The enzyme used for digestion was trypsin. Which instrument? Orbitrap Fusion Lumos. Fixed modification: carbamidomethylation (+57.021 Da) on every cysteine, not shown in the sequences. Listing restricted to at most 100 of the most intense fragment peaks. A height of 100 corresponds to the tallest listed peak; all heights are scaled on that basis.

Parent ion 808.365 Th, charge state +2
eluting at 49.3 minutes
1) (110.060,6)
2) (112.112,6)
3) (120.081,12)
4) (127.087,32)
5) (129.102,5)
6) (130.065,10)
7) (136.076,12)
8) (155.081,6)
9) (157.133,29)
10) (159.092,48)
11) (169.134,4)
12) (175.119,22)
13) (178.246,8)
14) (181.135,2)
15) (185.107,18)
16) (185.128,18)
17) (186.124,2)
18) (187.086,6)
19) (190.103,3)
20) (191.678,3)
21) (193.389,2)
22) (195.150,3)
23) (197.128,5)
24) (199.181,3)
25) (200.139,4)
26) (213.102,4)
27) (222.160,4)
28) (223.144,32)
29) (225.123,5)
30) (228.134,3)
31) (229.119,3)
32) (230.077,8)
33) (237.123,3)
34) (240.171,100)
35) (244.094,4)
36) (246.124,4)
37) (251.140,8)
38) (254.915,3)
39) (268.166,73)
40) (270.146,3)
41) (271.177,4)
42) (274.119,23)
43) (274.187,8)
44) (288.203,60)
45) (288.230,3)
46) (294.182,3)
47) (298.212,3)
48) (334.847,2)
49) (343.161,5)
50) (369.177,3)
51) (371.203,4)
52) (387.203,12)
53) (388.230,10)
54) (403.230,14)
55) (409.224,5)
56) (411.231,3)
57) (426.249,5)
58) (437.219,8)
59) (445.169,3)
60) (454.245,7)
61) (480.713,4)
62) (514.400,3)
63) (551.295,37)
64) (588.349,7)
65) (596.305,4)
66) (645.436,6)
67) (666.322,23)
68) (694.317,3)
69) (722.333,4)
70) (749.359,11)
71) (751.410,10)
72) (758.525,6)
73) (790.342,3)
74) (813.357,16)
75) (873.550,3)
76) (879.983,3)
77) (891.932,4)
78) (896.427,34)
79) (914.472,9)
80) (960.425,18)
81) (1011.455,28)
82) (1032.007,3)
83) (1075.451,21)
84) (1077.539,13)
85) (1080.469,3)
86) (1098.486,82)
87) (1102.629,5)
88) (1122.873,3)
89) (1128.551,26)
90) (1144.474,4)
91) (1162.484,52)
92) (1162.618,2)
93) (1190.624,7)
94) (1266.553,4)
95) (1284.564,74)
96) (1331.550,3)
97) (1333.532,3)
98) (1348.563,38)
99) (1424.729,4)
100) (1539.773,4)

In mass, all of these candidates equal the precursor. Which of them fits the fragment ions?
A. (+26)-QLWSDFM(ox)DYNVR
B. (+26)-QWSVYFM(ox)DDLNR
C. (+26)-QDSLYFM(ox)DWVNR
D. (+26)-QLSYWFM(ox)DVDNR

Choice A ((+26)-QLWSDFM(ox)DYNVR).

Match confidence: strong
Marked peaks: 175.119 (y1), 274.187 (y2), 388.230 (y3), 551.295 (y4), 666.322 (y5), 813.357 (y6), 960.425 (y7), 480.713 (y7^2), 1075.451 (y8), 1162.484 (y9), 1348.563 (y10), 155.081 (b1), 268.166 (b2), 454.245 (b3), 371.203 (y3-NH3), 749.359 (y6-CH4SO), 896.427 (y7-CH4SO), 1011.455 (y8-CH4SO), 1098.486 (y9-CH4SO), 1144.474 (y9-H2O), 1284.564 (y10-CH4SO), 251.140 (b2-NH3), 437.219 (b3-NH3), 127.087 (a1), 240.171 (a2), 426.249 (a3), 246.124 (internal WS-CO), 274.119 (internal WS), 387.203 (internal LWS), 120.081 (imm. F), 136.076 (imm. Y), 159.092 (imm. W)